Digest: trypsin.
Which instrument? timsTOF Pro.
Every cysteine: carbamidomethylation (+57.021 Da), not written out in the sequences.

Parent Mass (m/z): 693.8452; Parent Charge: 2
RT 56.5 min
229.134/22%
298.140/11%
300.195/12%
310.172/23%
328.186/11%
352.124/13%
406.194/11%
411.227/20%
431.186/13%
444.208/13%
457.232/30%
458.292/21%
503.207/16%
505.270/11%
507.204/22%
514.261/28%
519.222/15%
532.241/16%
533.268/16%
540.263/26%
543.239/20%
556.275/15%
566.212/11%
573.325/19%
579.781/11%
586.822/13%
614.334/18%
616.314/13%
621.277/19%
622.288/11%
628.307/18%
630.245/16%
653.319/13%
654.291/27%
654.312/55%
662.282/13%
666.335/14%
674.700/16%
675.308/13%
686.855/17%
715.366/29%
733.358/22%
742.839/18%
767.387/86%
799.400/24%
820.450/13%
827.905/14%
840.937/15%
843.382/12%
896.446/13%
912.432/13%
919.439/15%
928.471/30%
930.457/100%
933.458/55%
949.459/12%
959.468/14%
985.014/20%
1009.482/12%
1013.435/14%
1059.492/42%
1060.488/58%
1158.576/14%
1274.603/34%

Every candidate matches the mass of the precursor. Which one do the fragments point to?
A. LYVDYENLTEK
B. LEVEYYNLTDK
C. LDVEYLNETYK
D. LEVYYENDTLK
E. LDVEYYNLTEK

Final answer: C, LDVEYLNETYK.

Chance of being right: 99%
Fragment ions: 310.172 y2 | 411.227 y3 | 540.263 y4 | 654.312 y5 | 767.387 y6 | 930.457 y7 | 1059.492 y8 | 1158.576 y9 | 579.781 y9^2 | 328.186 b3 | 457.232 b4 | 912.432 y7-H2O | 628.307 y10-H2O^2 | 715.366 b6-H2O | 1060.488 b9-NH3 | 300.195 a3 | 406.194 internal EYL | 507.204 internal DVEY